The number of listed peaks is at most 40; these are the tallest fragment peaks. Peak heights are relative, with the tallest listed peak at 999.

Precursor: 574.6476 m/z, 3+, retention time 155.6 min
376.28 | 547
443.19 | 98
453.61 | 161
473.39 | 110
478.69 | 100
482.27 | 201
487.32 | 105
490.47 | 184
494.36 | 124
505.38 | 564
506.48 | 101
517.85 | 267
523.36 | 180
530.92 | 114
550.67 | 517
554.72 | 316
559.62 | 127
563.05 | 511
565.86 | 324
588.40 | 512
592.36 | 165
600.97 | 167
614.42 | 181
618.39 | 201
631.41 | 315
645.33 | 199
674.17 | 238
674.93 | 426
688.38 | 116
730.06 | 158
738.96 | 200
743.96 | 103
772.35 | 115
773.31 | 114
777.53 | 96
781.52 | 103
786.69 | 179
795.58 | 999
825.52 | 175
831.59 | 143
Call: (+229.16)-IGTIYEGASNIQLN
Certainty: fairly high
Other contenders: none found
Molecular formula: C73[13C]4H125N18[15N]O25 | Monoisotopic mass: 1720.9199 Da | Error: +0.6 ppm | Backbone bonds with an ion: 8 of 13 | Taxon: Homo sapiens | Precursor neutral mass: 1720.921 Da
Peak annotations: 473.39 -> a3 or b7-H2O^2+, 482.27 -> b7^2+, 487.32 -> y4, 517.85 -> b8^2+, 614.42 -> b4, 618.39 -> b10^2+, 674.93 -> b11^2+, 688.38 -> y6, 730.06 -> b12-H2O^2+, 738.96 -> b12^2+, 777.53 -> b5, 795.58 -> b13^2+

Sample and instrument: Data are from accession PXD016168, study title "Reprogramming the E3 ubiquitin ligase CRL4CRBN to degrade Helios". This one is from Homo sapiens. Protease used: trypsin. Data were collected with CID fragmentation on Orbitrap Fusion Lumos. MS2 resolution: low (0.5 m/z tolerance).